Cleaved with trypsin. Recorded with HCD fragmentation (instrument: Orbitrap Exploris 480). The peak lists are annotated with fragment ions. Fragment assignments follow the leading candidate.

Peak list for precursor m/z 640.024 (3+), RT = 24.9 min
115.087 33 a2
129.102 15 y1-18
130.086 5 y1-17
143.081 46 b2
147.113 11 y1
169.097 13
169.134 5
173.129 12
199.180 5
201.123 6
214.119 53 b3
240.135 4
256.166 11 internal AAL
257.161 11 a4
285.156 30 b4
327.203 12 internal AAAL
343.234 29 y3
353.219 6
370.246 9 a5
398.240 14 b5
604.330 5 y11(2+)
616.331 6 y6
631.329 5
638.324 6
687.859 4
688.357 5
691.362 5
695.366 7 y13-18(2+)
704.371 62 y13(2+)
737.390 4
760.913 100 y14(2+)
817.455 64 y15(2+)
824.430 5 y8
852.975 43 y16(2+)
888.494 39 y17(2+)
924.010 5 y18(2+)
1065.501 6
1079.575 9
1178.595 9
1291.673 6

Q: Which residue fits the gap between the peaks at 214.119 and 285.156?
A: Observed 71.037, residue mass 71.037, matched to alanine (A).

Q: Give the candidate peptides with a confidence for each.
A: AAAALIEANIRHASGEPVK, 0.99